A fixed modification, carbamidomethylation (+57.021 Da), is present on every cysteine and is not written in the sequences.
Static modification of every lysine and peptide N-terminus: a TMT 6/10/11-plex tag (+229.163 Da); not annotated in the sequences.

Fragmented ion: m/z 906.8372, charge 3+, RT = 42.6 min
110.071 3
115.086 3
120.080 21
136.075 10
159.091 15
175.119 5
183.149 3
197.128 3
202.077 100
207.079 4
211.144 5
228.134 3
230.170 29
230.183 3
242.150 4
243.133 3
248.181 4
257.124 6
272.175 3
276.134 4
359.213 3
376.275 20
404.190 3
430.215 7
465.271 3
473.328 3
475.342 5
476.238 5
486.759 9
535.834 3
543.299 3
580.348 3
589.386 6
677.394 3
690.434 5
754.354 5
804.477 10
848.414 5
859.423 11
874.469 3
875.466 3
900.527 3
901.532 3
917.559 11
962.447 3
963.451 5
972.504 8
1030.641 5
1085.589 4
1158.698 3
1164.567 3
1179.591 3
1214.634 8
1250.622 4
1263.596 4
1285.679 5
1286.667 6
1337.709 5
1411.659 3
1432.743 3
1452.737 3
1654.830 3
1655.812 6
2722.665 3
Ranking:
1. TNWNNILEAFQQIINTNVK, 99%
PTMs: only the fixed ones
Calculated mass: 2717.4906 Da
Mass error: -0.3 ppm
Backbone bonds with an ion: 14 of 18
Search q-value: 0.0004
Protein: Uncharacterized protein (EG352_20400, A0A3G5YWW8)
Cleavage: one end was not made by the enzyme
Order taken from the database: T1-N5
Fragment assignments: 120.080 -> imm F; 159.091 -> imm W; 230.170 -> intact tag; 376.275 -> y1; 404.190 -> internal FQQ; 475.342 -> y2; 589.386 -> y3; 690.434 -> y4; 804.477 -> y5; 859.423 -> b5; 900.527 -> y6-NH3; 901.532 -> y6-NH3 iso1; 917.559 -> y6; 972.504 -> b6; 1030.641 -> y7; 1085.589 -> b7; 1158.698 -> y8; 1214.634 -> b8; 1285.679 -> b9; 1432.743 -> b10

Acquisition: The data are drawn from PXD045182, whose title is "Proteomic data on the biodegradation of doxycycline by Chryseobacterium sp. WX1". Origin (species): Chryseobacterium sp. P567. Sample details: strain: WX1; material: cells; time: 24 h; medium: doxycycline degradation medium. Cleavage enzyme: trypsin. Note that the data were acquired on Orbitrap Exploris 480 with HCD fragmentation.